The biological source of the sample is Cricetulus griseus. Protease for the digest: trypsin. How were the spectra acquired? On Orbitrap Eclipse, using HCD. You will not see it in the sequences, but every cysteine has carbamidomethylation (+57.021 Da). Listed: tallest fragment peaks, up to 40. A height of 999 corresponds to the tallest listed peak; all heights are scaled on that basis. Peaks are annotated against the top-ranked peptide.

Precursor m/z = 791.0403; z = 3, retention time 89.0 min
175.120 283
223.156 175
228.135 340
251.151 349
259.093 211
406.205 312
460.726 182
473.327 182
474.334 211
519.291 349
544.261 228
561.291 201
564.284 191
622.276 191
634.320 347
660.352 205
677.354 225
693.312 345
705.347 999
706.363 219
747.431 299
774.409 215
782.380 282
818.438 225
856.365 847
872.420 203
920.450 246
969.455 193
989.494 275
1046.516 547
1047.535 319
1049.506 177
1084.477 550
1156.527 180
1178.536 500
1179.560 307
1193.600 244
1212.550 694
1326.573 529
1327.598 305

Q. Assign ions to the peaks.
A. 175.120 (y1), 406.205 (y4), 519.291 (y5), 634.320 (y6), 705.347 (y7), 818.438 (y8), 989.494 (y10), 1046.516 (y11), 1193.600 (y12), 251.151 (b2), 564.284 (b5), 677.354 (b6), 920.450 (b8), 460.726 (b8(2+)), 1049.506 (b9), 1178.536 (b10), 223.156 (a2), 228.135 (int LN), 259.093 (int EE)

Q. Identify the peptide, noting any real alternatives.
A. HLPSELNEEEFGGNLADLGSSR
Assignment confidence: 0.99

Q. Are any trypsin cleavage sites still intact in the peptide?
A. Count: 0.